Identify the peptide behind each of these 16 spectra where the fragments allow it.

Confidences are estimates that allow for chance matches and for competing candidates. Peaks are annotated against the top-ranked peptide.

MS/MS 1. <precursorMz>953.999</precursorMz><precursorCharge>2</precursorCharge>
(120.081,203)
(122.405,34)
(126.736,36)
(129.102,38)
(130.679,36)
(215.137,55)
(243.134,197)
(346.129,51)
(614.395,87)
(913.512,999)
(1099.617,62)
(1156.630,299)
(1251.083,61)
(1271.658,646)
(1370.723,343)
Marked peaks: 614.395 y5, 913.512 y8 +PSD, 1099.617 y10 +SV, 1156.630 y11 +G, 1271.658 y12 +D, 1370.723 y13 +V, 243.134 b2 +EL, 215.137 a2, 120.081 F immonium
Peptide matches:
#1 ELFFVDGSVPSDLIVNR, 0.90
Matched intensity: 92%

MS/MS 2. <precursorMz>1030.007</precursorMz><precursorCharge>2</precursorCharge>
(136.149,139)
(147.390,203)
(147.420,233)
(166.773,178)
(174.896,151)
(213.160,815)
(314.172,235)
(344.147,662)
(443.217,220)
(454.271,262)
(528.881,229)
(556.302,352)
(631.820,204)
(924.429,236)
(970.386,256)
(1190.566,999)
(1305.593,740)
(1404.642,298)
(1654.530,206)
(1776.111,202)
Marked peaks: 1190.566 y11, 1305.593 y12 +D, 1404.642 y13 +V, 213.160 b2 +IV, 556.302 b5 +VED, 454.271 y4-H2O, 314.172 internal-DVV, 344.147 internal-VED, 443.217 internal-VVED
Peptide matches:
#1 IVVEDVVDGSDKESDEPVK, 0.90
Matched intensity: 67%; Protein: non-specific serine/threonine protein kinase (LOC113497658, A0A7E5VXX4); Location: 353-371

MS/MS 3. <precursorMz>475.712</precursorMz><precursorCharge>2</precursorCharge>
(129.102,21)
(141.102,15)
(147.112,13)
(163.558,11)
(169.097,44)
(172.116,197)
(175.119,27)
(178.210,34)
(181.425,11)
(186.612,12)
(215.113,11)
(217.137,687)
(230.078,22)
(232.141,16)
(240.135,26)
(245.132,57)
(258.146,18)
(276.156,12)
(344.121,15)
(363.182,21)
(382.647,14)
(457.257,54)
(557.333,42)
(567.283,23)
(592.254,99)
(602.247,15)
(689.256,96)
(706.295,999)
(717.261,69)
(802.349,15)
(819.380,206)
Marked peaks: 175.119 y1 +R, 232.141 y2 +G, 363.182 y3 +M, 592.254 y5 +DN, 706.295 y6 +N, 819.380 y7 +I, 245.132 b2 +MI, 215.113 y2-NH3, 802.349 y7-NH3, 217.137 a2, 230.078 internal-ND, 344.121 internal-NDN
Peptide matches:
#1 MINDNMGR, 0.99
Matched intensity: 75%

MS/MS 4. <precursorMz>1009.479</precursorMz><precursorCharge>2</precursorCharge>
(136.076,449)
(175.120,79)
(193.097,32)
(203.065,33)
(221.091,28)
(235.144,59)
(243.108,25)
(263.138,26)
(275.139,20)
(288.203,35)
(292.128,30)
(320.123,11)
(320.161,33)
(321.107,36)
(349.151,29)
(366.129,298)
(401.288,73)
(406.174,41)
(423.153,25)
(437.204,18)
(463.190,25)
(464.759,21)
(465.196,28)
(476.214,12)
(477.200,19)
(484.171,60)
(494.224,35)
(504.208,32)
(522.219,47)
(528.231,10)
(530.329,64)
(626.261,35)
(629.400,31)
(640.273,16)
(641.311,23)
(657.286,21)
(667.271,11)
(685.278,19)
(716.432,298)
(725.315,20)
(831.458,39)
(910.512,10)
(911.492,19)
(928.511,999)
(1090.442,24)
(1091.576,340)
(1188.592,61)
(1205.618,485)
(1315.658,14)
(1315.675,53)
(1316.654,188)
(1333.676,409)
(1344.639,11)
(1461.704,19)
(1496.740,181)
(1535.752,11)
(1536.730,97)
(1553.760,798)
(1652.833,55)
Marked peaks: 175.120 y1 +R, 288.203 y2 +L, 401.288 y3 +L, 530.329 y4 +E, 629.400 y5 +V, 716.432 y6 +S, 831.458 y7 +D, 928.511 y8 +P, 464.759 y8++, 1091.576 y9 +Y, 1205.618 y10 +N, 1333.676 y11 +Q, 1496.740 y12 +Y, 1553.760 y13 +G, 1652.833 y14 +V, 203.065 b2 +SD, 366.129 b3 +Y, 465.196 b4 +V, 522.219 b5 +G, 685.278 b6 +Y, 1090.442 b9 +QNY, 911.492 y8-NH3, 1188.592 y10-NH3, 1315.658 y11-H2O, 1316.654 y11-NH3, 1535.752 y13-H2O, 1536.730 y13-NH3, 504.208 b5-H2O, 667.271 b6-H2O, 437.204 a4, 494.224 a5, 657.286 a6, 193.097 internal-GY-CO, 221.091 internal-GY, 235.144 internal-YV-CO, 243.108 internal-QN, 263.138 internal-YV, 292.128 internal-YQ, 320.161 internal-YVG, 349.151 internal-GYQ, 406.174 internal-YQN, 528.231 internal-PDSVE, 641.311 internal-PDSVEL, 136.076 Y immonium
Peptide matches:
#1 SDYVGYQNYPDSVELLR, 0.99
Matched intensity: 94%; Protein: Uncharacterized protein LOC113502713 (LOC113502713, A0A7E5WJ53); Location: 195-211

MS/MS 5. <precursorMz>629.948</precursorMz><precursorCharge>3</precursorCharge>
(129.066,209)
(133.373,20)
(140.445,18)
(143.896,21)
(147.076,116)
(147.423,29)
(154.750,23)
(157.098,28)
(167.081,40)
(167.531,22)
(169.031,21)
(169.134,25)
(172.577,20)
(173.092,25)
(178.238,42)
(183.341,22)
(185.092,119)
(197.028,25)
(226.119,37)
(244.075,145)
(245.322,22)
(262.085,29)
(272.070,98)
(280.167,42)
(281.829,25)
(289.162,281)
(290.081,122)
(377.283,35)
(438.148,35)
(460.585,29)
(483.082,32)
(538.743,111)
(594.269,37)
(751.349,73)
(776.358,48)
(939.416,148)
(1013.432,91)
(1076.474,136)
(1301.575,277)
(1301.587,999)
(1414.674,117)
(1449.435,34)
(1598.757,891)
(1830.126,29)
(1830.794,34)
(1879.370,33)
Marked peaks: 289.162 y2 +NR, 776.358 y6, 939.416 y7 +Y, 1076.474 y8 +H, 538.743 y8++, 1301.587 y10 +PQ, 1414.674 y11 +I, 751.349 y12++ +S, 1598.757 y13 +P, 290.081 b2 +EC[Carbamidomethyl], 272.070 b2-H2O, 262.085 a2, 157.098 internal-PS-CO, 167.081 internal-PS-H2O, 185.092 internal-PS, 226.119 internal-PQ
Peptide matches:
#1 EC[Carbamidomethyl]PSIPQHYKDEDNR, 0.99
Matched intensity: 68%

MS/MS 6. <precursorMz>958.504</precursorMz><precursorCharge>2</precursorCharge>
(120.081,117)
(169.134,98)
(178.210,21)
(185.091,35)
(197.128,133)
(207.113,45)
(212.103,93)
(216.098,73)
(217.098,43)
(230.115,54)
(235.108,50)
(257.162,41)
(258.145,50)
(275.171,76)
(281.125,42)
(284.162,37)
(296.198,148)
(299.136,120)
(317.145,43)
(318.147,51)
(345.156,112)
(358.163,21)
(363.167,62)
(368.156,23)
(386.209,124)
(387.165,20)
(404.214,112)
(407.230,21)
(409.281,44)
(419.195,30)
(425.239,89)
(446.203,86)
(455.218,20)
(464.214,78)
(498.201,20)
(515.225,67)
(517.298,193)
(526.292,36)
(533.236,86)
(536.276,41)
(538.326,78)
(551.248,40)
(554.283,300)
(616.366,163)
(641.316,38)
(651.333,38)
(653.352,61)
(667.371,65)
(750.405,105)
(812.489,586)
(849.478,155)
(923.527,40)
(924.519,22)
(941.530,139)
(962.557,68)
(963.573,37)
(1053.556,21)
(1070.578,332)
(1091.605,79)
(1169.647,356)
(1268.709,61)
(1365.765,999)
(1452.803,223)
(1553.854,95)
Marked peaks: 275.171 y2 +QK, 404.214 y3 +E, 517.298 y4 +I, 616.366 y5 +V, 812.489 y7 +PV, 941.530 y8 +E, 1070.578 y9 +E, 1169.647 y10 +V, 1268.709 y11 +V, 1365.765 y12 +P, 1452.803 y13 +S, 1553.854 y14 +T, 235.108 b2 +FS, 363.167 b3 +Q, 464.214 b4 +T, 551.248 b5 +S, 257.162 y2-H2O, 258.145 y2-NH3, 386.209 y3-H2O, 923.527 y8-H2O, 1053.556 y9-NH3, 217.098 b2-H2O, 345.156 b3-H2O, 446.203 b4-H2O, 533.236 b5-H2O, 207.113 a2, 169.134 internal-PV-CO, 185.091 internal-SP, 197.128 internal-PV, 212.103 internal-QT-H2O, 216.098 internal-SQ, 230.115 internal-QT, 284.162 internal-SPV, 296.198 internal-PVV, 299.136 internal-SQT-H2O, 317.145 internal-SQT, 358.163 internal-VEE, 409.281 internal-PVVI, 425.239 internal-PVVE, 538.326 internal-PVVIE, 554.283 internal-PVVEE, 651.333 internal-PVVEEP, 120.081 F immonium
Peptide matches:
#1 FSQTSPVVEEPVVIEQK, 0.99
Matched intensity: 85%; Protein: Nesprin-1-like isoform X1 (LOC113497210, A0A7E5VVT2); Location: 13638-13654

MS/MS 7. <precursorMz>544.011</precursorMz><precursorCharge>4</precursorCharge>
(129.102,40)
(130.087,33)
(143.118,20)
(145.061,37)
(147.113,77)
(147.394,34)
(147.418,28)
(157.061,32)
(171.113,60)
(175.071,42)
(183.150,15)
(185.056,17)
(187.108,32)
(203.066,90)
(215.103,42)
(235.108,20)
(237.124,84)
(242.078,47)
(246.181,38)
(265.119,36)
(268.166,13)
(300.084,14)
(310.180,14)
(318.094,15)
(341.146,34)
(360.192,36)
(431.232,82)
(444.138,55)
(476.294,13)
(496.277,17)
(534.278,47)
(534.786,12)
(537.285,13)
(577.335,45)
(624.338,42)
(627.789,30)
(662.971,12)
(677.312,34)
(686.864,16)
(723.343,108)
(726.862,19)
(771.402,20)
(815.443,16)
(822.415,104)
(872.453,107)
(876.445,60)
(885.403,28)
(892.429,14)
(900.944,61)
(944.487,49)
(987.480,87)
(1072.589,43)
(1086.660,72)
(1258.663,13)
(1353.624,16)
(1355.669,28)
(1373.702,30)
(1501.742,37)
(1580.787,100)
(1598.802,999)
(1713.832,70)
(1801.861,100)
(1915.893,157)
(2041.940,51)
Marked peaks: 147.113 y1 +K, 246.181 y2 +V, 476.294 y4 +MV, 577.335 y5 +T, 815.443 y7 +TH, 944.487 y8 +E, 1072.589 y9 +K, 1258.663 y10 +W, 686.864 y11++ +N, 1501.742 y12 +E, 1598.802 y13 +P, 1713.832 y14 +D, 900.944 y15++ +S, 1915.893 y16 +D, 171.113 b2 +IG, 129.102 y1-H2O, 130.087 y1-NH3, 1355.669 y11-NH3, 1580.787 y13-H2O, 892.429 y15-NH3++, 2041.940 y18-H2O, 143.118 a2, 145.061 internal-GS, 175.071 internal-SD-CO, 185.056 internal-SD-H2O, 203.066 internal-SD, 300.084 internal-DSD-H2O, 318.094 internal-DSD, 341.146 internal-PEN, 431.232 internal-TMVV
Peptide matches:
#1 IGSDSDPENWKETHTMVVK, 0.99
Matched intensity: 62%; Protein: L-lactate dehydrogenase (LOC113506948, A0A5H1ZR53); Location: 250-268

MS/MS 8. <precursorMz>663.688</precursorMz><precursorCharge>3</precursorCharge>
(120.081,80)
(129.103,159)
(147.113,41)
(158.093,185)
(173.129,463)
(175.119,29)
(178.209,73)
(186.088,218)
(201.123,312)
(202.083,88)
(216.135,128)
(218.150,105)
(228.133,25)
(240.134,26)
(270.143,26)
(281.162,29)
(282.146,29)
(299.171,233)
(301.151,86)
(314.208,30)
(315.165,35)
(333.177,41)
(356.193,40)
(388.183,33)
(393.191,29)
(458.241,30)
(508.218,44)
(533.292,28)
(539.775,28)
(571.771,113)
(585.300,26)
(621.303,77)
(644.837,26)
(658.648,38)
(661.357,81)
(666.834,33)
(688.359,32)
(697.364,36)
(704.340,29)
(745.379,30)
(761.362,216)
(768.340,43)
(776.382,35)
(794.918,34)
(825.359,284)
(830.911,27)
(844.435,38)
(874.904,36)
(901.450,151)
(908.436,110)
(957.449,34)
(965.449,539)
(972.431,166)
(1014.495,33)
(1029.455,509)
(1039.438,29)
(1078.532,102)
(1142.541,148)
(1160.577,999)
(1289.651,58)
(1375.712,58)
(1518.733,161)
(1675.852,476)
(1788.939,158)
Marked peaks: 147.113 y1 +K, 218.150 y2 +A, 333.177 y3 +D, 533.292 y5 +SI, 661.357 y6 +Q, 776.382 y7 +D, 1160.577 y11, 644.837 y12++ +K, 1375.712 y13 +S, 688.359 y13++, 794.918 y15++ +NV, 1675.852 y16 +S, 1788.939 y17 +I, 201.123 b2 +SL, 314.208 b3 +I, 129.103 y1-H2O, 315.165 y3-H2O, 173.129 a2, 301.151 internal-SNV, 388.183 internal-SNVS
Peptide matches:
#1 SLISNVSKPSSIDQSIDAK, 0.99
Matched intensity: 42%; Protein: Uncharacterized protein LOC113492339 isoform X1 (LOC113492339, A0A7E5VBF2); Location: 1694-1712

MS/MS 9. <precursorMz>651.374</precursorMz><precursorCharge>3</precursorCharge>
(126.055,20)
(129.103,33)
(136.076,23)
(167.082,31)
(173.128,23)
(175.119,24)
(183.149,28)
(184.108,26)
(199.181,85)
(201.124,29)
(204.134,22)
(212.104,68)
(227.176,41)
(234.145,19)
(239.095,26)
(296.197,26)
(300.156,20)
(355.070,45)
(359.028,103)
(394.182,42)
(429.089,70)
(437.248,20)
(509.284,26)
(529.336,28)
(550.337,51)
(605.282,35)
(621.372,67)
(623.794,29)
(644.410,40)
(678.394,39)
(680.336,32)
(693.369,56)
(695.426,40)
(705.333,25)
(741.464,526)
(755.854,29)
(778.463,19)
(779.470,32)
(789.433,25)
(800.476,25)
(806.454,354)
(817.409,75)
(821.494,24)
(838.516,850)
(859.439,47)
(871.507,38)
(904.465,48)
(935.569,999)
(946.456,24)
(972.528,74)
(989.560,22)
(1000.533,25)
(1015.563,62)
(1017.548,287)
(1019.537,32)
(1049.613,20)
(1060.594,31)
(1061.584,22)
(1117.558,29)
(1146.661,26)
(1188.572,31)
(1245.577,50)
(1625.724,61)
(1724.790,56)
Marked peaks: 175.119 y1 +R, 644.410 y6, 741.464 y7 +P, 838.516 y8 +P, 935.569 y9 +P, 1049.613 y10 +N, 1146.661 y11 +P, 201.124 b2 +IS, 550.337 b5 +LVH, 621.372 b6 +A, 678.394 b7 +G, 806.454 b8 +Q, 1017.548 b10 +PN, 509.284 b10++, 821.494 y8-NH3, 296.197 b3-H2O, 173.128 a2, 778.463 a8, 989.560 a10, 184.108 internal-PN-CO, 212.104 internal-PN, 394.182 internal-HAGQ
Peptide matches:
#1 ISLVHAGQPNPPPGIVSIR, 0.99
Matched intensity: 68%; Protein: Iroquois-class homeodomain protein IRX-5-like isoform X1 (LOC113505420, A0A7E5WTL4); Location: 77-95

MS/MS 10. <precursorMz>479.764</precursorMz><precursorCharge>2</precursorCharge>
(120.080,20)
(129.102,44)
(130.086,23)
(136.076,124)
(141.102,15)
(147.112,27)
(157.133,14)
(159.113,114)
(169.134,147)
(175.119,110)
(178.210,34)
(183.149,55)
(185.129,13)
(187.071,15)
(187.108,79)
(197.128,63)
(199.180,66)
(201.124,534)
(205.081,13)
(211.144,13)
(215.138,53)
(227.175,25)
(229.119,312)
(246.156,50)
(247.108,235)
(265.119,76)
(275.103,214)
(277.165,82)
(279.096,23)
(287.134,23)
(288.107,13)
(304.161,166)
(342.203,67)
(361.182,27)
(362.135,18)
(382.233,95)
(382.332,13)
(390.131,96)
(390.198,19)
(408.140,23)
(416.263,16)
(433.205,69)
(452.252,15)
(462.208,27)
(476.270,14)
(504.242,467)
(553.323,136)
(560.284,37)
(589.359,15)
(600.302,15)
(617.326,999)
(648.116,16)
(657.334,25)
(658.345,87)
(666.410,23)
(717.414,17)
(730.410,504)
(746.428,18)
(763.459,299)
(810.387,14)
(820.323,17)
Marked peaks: 175.119 y1 +R, 304.161 y2 +E, 433.205 y3 +E, 504.242 y4 +A, 617.326 y5 +L, 730.410 y6 +I, 229.119 b2 +DL, 342.203 b3 +I, 287.134 y2-NH3, 600.302 y5-NH3, 201.124 a2, 157.133 internal-LA-CO, 185.129 internal-LA, 199.180 internal-LI-CO, 227.175 internal-LI
Peptide matches:
#1 DLILAEER, 0.99
Matched intensity: 57%; Protein: Active breakpoint cluster region-related protein (LOC113499010, A0A7E5W3B9); Location: 772-779

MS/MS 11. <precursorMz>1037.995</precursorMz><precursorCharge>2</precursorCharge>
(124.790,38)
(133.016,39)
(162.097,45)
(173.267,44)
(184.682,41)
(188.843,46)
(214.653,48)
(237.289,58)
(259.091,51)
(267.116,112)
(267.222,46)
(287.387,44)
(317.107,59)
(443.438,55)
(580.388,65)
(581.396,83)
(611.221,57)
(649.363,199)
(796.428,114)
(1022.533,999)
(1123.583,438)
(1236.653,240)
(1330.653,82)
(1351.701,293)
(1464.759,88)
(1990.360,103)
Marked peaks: 649.363 y5, 796.428 y6 +F, 1022.533 y8 +PE, 1123.583 y9 +T, 1236.653 y10 +L, 1351.701 y11 +D, 1464.759 y12 +L, 611.221 b5, 267.116 a2, 317.107 internal-SND
Peptide matches:
#1 MYSNDLDLTPEFPTIYR, 0.90
Matched intensity: 75%; Protein: Dedicator of cytokinesis protein 9 isoform X2 (LOC113501518, A0A7E5WEA8); Location: 516-532

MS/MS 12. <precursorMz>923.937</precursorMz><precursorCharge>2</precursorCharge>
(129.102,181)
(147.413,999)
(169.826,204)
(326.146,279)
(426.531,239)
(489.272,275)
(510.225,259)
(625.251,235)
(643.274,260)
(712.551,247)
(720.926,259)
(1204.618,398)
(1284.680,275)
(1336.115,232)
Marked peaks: 489.272 y4, 1204.618 y11, 326.146 b3 +TSH, 643.274 b6 +TTD, 129.102 y1-H2O, 510.225 b5-H2O, 625.251 b6-H2O
Peptide matches:
#1 TSHTTDPSSETTIDLNK, 0.60

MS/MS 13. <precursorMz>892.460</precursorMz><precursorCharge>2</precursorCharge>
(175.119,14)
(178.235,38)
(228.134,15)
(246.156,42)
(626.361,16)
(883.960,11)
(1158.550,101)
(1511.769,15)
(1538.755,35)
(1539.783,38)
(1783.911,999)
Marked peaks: 175.119 y1 +R, 246.156 y2 +A, 1158.550 y10, 228.134 b2 +LN, 626.361 b5 +IER, 1538.755 b13, 1783.911 precursor
Peptide matches:
#1 LNIERPAFGYFTEAR, 0.90
Matched intensity: 92%; Protein: NADH dehydrogenase [ubiquinone] 1 alpha subcomplex subunit 8 (LOC113504103, A0A7E5WMV1); Location: 118-132

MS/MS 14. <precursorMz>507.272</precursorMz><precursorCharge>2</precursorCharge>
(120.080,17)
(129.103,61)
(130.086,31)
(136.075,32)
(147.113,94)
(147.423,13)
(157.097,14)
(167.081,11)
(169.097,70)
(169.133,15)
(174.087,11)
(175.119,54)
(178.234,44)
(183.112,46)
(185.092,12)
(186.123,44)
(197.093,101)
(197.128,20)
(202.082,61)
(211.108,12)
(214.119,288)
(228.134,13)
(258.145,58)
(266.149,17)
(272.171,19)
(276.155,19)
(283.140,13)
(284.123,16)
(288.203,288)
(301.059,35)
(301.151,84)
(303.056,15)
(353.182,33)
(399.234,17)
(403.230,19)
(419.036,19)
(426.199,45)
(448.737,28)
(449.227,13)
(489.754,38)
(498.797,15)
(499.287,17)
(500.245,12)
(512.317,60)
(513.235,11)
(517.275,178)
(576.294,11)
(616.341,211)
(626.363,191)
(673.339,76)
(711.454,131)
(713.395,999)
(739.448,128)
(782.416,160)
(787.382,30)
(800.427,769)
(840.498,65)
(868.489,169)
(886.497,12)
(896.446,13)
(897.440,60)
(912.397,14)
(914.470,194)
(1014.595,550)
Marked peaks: 175.119 y1 +R, 288.203 y2 +L, 403.230 y3 +D, 517.275 y4 +N, 616.341 y5 +V, 713.395 y6 +P, 800.427 y7 +S, 914.470 y8 +N, 214.119 b2 +VN, 301.151 b3 +S, 500.245 y4-NH3, 782.416 y7-H2O, 897.440 y8-NH3, 448.737 y8-H2O++, 449.227 y8-NH3++, 197.093 b2-NH3, 283.140 b3-H2O, 284.123 b3-NH3, 186.123 a2, 157.097 internal-SP-CO, 167.081 internal-SP-H2O, 169.133 internal-PV-CO, 174.087 internal-NS-CO, 185.092 internal-SP, 197.128 internal-PV, 202.082 internal-NS, 426.199 internal-PVND
Peptide matches:
#1 VNSPVNDLR, 0.99
Matched intensity: 63%; Protein: Serine/arginine repetitive matrix protein 2-like (LOC113508830, A0A7E5X5N9); Location: 972-980

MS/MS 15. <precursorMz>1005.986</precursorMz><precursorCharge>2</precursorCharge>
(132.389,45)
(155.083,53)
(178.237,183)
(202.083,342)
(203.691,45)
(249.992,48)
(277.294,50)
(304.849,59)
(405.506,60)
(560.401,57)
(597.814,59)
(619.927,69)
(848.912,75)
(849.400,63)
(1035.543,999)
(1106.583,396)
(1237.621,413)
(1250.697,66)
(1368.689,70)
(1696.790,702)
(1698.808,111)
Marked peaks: 1035.543 y9, 1106.583 y10 +A, 1237.621 y11 +M, 1368.689 y12 +M, 1696.790 y16, 848.912 y16++, 202.083 b2 +SN, 155.083 internal-PG
Peptide matches:
#1 SNIPGSSMMAPALVETYSR, 0.90
Matched intensity: 77%; Protein: Mediator of RNA polymerase II transcription subunit 23 (LOC113495787, A0A7E5VQT2); Location: 568-586

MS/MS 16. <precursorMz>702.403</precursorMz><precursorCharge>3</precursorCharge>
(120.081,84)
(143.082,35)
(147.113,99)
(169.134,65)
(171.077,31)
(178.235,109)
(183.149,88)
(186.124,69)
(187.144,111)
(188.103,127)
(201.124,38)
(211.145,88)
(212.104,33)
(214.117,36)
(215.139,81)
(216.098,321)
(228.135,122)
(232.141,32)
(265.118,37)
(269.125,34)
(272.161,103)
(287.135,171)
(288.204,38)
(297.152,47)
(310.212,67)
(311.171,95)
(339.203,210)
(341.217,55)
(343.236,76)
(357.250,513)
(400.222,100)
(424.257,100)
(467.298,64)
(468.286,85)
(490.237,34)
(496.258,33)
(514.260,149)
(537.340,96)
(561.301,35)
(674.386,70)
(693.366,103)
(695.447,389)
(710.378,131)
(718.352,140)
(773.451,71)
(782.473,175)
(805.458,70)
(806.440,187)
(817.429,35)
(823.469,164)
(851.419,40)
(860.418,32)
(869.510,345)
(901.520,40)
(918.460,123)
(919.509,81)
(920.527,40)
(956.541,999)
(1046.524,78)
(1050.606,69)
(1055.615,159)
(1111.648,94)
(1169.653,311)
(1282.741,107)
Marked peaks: 147.113 y1 +K, 357.250 y3 +PL, 695.447 y6 +PLQ, 782.473 y7 +S, 869.510 y8 +S, 956.541 y9 +S, 1055.615 y10 +V, 1169.653 y11 +N, 1282.741 y12 +L, 216.098 b2 +NT, 287.135 b3 +A, 400.222 b4 +I, 514.260 b5 +N, 710.378 b7 +PV, 823.469 b8 +L, 1050.606 b10 +LN, 467.298 y4-H2O, 468.286 y4-NH3, 901.520 y17-NH3++, 269.125 b3-H2O, 496.258 b5-H2O, 805.458 b8-H2O, 806.440 b8-NH3, 188.103 a2, 183.149 internal-PL-CO, 186.124 internal-NV-CO, 211.145 internal-PL, 212.104 internal-NP, 214.117 internal-NV, 228.135 internal-IN, 310.212 internal-PVL, 311.171 internal-NPV, 339.203 internal-PLQ, 341.217 internal-LLN, 424.257 internal-INPV, 537.340 internal-PVLLN
Peptide matches:
#1 NTAINPVLLNVSSSPLQPLK, 0.99
Matched intensity: 76%

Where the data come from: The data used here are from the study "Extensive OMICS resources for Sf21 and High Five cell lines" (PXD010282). Species in the dataset: Spodoptera frugiperda and Trichoplusia ni. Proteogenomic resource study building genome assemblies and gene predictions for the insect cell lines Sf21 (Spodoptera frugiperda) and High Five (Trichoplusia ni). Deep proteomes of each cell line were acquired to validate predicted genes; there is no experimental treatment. Proteolysis: trypsin. Note that fragments of known charge are reported as if singly charged.